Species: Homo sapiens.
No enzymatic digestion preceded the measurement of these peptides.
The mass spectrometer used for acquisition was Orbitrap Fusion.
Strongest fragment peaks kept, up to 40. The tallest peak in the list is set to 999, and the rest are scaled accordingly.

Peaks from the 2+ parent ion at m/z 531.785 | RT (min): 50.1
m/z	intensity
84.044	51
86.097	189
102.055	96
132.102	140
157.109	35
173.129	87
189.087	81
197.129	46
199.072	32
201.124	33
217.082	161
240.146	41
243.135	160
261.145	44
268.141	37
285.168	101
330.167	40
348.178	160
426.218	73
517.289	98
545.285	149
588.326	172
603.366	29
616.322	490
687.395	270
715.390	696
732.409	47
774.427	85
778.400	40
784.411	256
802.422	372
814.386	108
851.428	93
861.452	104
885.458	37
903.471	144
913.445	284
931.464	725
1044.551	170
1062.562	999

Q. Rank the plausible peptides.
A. RQPYAVSEL (prob. 99%)

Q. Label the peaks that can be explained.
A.
* 1062.562 = precursor
* 931.464 = b(8)
* 715.390 = b(6)
* 616.322 = b(5)
* 802.422 = b(7)
* 687.395 = a(6)
* 784.411 = b(7)-18
* 86.097 = Imm-L/I
* 588.326 = a(5)
* 217.082 = internal SE
* 348.178 = y(3)
* 243.135 = y(2)-18
* 545.285 = b(4)
* 903.471 = a(8)
* 132.102 = y(1)
* 285.168 = b(2)
* 517.289 = a(4)
* 102.055 = Imm-E
* 774.427 = a(7)
* 189.087 = internal SE-28
* 84.044 = Imm-E-18
* 261.145 = y(2)
* 330.167 = y(3)-18
* 778.400 = y(7)
* 268.141 = b(2)-17
* 199.072 = internal SE-18

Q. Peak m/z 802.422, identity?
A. What appears at m/z 802.422 is b(7), namely the first 7 residues (RQPYAVS), charge 1+.